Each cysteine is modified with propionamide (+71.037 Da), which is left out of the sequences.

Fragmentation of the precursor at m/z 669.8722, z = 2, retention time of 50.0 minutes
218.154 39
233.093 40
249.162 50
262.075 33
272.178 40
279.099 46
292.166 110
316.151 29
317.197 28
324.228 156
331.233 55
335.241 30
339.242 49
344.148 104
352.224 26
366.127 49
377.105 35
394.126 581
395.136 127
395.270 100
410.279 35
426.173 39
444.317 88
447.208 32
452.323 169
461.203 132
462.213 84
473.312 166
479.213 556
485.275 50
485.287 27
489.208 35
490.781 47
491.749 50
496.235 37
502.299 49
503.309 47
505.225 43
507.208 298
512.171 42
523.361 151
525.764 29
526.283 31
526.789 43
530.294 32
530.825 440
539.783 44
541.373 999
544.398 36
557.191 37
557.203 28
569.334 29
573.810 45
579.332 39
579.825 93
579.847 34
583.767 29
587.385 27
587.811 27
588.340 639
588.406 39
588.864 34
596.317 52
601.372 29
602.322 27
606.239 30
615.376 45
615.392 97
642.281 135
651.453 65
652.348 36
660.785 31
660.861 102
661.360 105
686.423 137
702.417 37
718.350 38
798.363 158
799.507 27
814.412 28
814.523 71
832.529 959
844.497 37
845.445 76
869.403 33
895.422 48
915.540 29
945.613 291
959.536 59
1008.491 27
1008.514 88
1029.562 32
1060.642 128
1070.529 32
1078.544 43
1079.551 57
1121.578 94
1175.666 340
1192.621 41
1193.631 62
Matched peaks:
218.154,y2 +AK
331.233,y3 +L
444.317,y4 +L
541.373,y5 +P
335.241,y6++ +K
832.529,y7 +Y
945.613,y8 +I
473.312,y8++
1060.642,y9 +D
530.825,y9++
1175.666,y10 +N(deam)
588.340,y10++
279.099,b2 +YN(deam)
394.126,b3 +D
507.208,b4 +I
798.363,b6 +YK
895.422,b7 +P
1008.514,b8 +L
1121.578,b9 +L
1192.621,b10 +A
579.332,y10-H2O++
579.825,y10-NH3++
262.075,b2-NH3
377.105,b3-NH3
496.235,b8-NH3++
587.811,b10-H2O++
366.127,a3
479.213,a4
660.861,prec-H2O++
661.360,prec-NH3++
292.166,YK internal
324.228,PLL internal
339.242,KPL internal
344.148,N(deam)DI internal
452.323,KPLL internal
Likeliest peptide: YN(deam)DIYKPLLAK
Probability correct: 0.99
Other candidates: none found
Modified residues: deamidation on N2
Elemental formula: C64H99N13O18
Precursor error: +5.0 ppm
Backbone bonds with an ion: 10 of 10
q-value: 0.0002
Protein's organism: Homo sapiens
Order taken from the database: none

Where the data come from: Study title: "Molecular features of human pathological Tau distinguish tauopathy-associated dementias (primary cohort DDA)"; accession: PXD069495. Organism of origin: Homo sapiens. Sample conditions: material: cerebral cortex; clinical group: chronic traumatic encephalopathy; extract: sarkosyl-insoluble fraction. Peptides were produced with trypsin as the protease. Which instrument? timsTOF Pro.